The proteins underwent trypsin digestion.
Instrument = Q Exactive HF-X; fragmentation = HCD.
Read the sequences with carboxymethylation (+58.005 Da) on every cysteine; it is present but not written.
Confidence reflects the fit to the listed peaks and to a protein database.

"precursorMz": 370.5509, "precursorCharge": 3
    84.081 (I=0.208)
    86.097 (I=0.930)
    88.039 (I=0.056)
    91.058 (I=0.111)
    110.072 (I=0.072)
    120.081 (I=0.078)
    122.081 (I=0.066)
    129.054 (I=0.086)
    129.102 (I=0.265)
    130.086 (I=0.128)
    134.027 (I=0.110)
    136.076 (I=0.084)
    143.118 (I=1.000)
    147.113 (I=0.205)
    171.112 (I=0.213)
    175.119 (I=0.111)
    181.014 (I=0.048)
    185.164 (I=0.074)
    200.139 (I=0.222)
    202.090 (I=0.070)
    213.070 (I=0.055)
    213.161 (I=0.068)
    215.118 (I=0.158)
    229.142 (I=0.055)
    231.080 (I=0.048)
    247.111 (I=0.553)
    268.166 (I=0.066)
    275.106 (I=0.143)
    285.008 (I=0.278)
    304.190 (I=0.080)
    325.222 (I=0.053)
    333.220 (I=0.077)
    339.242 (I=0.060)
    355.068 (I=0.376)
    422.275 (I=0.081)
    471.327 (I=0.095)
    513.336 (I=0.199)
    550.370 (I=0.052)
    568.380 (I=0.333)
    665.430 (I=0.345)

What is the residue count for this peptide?
10 residues in total.

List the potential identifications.
AVLCPPPVKK
Probability: 0.99

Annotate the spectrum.
147.113 is y1+; 471.327 is y4+; 568.380 is y5+; 665.430 is y6+; 333.220 is y6++; 171.112 is b2+; 129.102 is y1-H2O+; 130.086 is y1-NH3+; 143.118 is a2+; 185.164 is VL-CO internal; 213.161 is VL internal; 247.111 is LC-CO internal; 275.106 is LC internal; 325.222 is PVK internal; 422.275 is PPVK internal; 84.081 is imm K-NH3; 86.097 is imm L/I

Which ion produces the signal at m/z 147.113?
The signal at m/z 147.113 is annotated y1+: the last residue (K), charge 1+.